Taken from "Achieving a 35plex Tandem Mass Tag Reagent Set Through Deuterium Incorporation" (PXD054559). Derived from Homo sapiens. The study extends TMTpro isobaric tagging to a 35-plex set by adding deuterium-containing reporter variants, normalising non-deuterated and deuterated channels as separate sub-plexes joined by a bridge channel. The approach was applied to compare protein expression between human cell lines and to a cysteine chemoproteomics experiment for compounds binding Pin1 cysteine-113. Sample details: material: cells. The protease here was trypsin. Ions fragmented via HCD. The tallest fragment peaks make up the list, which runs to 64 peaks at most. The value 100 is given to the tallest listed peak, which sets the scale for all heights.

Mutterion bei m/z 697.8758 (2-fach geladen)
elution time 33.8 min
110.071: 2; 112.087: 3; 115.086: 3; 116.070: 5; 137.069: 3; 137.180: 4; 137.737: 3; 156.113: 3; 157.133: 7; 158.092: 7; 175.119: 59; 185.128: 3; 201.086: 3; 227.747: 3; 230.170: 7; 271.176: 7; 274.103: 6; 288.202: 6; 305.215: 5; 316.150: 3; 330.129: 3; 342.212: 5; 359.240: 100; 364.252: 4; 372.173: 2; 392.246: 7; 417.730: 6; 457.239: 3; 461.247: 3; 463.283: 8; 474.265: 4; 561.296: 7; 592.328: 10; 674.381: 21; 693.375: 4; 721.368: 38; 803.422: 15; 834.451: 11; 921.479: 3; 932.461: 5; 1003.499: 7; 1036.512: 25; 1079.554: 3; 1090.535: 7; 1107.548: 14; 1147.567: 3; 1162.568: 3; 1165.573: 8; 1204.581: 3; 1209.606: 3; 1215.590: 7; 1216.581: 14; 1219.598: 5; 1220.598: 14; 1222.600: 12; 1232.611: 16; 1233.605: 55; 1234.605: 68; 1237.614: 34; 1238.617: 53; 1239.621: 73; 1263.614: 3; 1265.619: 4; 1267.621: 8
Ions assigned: 175.119: y1+ +R | 288.202: y2+ +I | 359.240: y3+ +A | 474.265: y4+ +D | 561.296: y5+ +S | 674.381: y6+ +I | 803.422: y7+ +E | 932.461: y8+ +E | 1003.499: y9+ +A | 392.246: b1+ +[TMTpro]-S | 463.283: b2+ +A | 592.328: b3+ +E | 721.368: b4+ +E | 834.451: b5+ +I | 921.479: b6+ +S | 1036.512: b7+ +D | 1107.548: b8+ +A | 158.092: y1-NH3+ | 271.176: y2-NH3+ | 342.212: y3-NH3+ | 457.239: y4-NH3+ | 364.252: a1+ | 693.375: a4+ | 1079.554: a8+ | 157.133: AI-CO internal | 185.128: AI internal | 201.086: AE internal | 274.103: SDA internal | 316.150: ISD internal | 330.129: AEE internal | 372.173: EEI internal | 112.087: immonium R-NH3 | 305.215: tag ion
First choice: [TMTpro]-SAEEISDAIR
Confidence: high, 99%
Mods: a TMTpro tag on the N-terminus
Elemental formula: C52[13C]7H100N14[15N]2O22
Monoisotopic mass: 1393.7374 Da
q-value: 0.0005
Protein: Cytoplasmic dynein 1 heavy chain 1 (DYNC1H1, Q14204)
Species: Homo sapiens
Precursor neutral mass: 1393.737 Da
Order not shown by the fragments: none